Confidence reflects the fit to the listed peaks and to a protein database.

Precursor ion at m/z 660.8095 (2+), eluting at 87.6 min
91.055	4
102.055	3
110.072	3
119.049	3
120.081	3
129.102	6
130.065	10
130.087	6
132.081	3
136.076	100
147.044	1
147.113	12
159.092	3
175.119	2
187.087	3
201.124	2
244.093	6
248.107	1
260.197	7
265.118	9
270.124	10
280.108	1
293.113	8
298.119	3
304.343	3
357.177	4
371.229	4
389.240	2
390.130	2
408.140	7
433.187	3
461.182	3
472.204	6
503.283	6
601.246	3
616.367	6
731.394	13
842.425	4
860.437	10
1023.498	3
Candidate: (pyro)-QWYEDLNEIK
Confidence: 99%
Chemical formula: C61H85N13O20
Explained intensity: 86%
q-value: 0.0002
Neutral mass: 1319.604 Da
Order taken from the database: Q1-W2
Assigned peaks: 147.113 y1, 260.197 y2, 389.240 y3, 503.283 y4, 616.367 y5, 731.394 y6, 860.437 y7, 1023.498 y8, 298.119 b2, 461.182 b3, 129.102 y1-H2O, 130.087 y1-NH3, 371.229 y3-H2O, 842.425 y7-H2O, 280.108 b2-H2O, 270.124 a2, 433.187 a3, 244.093 int. NE, 265.118 int. YE-CO, 293.113 int. YE, 357.177 int. LNE, 390.130 int. YED-H2O, 408.140 int. YED, 472.204 int. EDLN, 102.055 imm(E), 136.076 imm(Y), 159.092 imm(W)

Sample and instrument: Enzyme: trypsin. Data were collected on Q Exactive.